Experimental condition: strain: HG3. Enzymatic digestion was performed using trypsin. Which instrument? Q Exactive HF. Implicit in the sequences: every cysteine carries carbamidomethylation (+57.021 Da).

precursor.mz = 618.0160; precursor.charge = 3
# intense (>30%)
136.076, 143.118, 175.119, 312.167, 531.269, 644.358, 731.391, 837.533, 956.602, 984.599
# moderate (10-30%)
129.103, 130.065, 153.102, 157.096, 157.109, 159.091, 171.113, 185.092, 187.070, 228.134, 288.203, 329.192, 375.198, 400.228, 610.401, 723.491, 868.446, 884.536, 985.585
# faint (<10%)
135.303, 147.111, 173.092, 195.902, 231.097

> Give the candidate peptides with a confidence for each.
RLLVGALNFHSLMAPGR
Confidence: 0.99
Next best: none found

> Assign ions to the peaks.
int(VG-CO) (129.103), int(VG) (157.096), y1-H2O (157.109), y1 (175.119), int(LN) (228.134), y3-NH3 (312.167), y3 (329.192), y4 (400.228), y5 (531.269), b6 (610.401), y6 (644.358), b7 (723.491), y7 (731.391), b8 (837.533), y8 (868.446), a9 (956.602), b9 (984.599)

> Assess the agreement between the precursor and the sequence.
Compared with the calculated m/z (618.0173), the error amounts to -2.1 ppm.

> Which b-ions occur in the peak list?
b6, b7, b8 and b9.

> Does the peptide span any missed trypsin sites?
1 skipped, after R1.

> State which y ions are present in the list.
y1, y3, y4, y5, y6, y7 and y8.